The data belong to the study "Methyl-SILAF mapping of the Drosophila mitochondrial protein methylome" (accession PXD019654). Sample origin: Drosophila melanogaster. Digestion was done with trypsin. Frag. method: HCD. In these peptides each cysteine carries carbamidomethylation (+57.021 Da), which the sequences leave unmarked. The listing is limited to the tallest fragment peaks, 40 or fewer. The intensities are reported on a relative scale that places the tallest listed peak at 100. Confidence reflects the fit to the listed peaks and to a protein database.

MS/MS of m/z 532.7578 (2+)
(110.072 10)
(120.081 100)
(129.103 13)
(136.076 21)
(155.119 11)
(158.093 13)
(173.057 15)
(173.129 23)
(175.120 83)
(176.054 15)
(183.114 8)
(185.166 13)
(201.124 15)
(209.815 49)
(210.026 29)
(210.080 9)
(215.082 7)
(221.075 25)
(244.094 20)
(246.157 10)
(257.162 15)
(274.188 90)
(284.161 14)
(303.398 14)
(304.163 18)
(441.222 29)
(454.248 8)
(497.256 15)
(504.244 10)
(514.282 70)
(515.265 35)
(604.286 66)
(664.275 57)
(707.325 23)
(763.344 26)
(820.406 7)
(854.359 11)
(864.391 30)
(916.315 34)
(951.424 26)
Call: LSTVCEEAR
Est. probability: 99%
Theoretical neutral mass: 1063.4968 Da
Share of listed intensity explained: 29%
Cleavages seen: 7 of 8
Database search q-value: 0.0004
Protein match: Lipoyl synthase, mitochondrial (Las, Q7JQW6)
Neutral mass: 1063.501 Da
Order not shown by the fragments: none
Peaks accounted for:
175.12 → y1 +R
246.16 → y2 +A
504.24 → y4 +EE
664.28 → y5 +C
763.34 → y6 +V
864.39 → y7 +T
951.42 → y8 +S
201.12 → b2 +LS
158.09 → y1-NH3
183.11 → b2-H2O
284.16 → b3-H2O
173.13 → a2